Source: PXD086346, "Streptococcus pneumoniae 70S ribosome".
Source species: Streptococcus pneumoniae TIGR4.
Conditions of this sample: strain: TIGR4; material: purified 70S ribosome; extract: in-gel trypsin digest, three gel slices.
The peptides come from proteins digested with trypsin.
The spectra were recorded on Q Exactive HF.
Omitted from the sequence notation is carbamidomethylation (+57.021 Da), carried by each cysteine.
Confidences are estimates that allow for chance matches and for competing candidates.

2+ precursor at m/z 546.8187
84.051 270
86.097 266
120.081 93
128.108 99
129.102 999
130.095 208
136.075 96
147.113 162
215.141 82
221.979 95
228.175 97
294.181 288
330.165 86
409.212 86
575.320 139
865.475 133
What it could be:
* VKLETIDFK (0.99)
Mods: none | Monoisotopic mass: 1091.6227 Da | Mass error: +0.2 ppm | Cleavages seen: 4 of 8 | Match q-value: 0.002 | Neutral mass: 1091.623 Da | Residues the ladder does not order: V1-K2, L3-I6
Peak annotations: 129.102 -> y1-H2O, 294.181 -> y2, 86.097 -> imm. L/I, 147.113 -> y1, 865.475 -> y7, 228.175 -> b2, 120.081 -> imm. F, 409.212 -> y3